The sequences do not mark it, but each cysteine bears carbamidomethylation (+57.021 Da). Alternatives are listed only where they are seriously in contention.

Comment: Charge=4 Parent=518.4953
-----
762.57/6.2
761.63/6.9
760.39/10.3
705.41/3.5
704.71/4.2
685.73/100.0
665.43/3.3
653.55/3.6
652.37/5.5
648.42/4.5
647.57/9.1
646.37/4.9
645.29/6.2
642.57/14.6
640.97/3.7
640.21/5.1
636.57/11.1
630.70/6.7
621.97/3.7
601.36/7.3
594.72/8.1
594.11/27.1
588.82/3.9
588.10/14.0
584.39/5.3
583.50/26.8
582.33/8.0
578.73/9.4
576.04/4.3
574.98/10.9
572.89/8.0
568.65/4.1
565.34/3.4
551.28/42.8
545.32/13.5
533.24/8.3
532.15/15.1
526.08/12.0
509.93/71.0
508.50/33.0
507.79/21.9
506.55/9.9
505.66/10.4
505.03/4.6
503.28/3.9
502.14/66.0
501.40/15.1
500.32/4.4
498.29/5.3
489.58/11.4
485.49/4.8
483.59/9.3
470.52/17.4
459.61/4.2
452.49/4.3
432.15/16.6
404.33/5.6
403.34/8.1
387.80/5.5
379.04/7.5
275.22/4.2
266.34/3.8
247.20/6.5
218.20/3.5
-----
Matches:
#1 QYEEIDKDFEQDKANAK | 0.99
Calculated monoisotopic mass: 2069.9542 Da | Precursor mass error: -1.0 ppm | Explained intensity: 34% | Backbone bonds with an ion: 8 of 16 | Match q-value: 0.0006 | Measured neutral mass: 2069.952 Da
Explained peaks: b8-18^2 or y13-18^3 502.14, y14^3 551.28, y15^3 594.11, y10^2 583.50, y12^3 470.52, y11^3 432.15, b4-18 532.15, b16^3 or y16-18^3 642.57, y9^2 526.08, b6-18 760.39, y11^2 647.57, y4 403.34, b5-18 645.29, y2 218.20

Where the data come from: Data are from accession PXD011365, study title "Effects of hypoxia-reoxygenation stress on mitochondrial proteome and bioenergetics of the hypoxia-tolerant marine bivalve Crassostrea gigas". Derived from Magallana gigas. Sample details: material: gill mitochondria; extract: phosphoprotein-enriched mitochondrial proteins. Cleavage enzyme: trypsin. Fragments were measured at unit resolution, so match them within 0.5 m/z.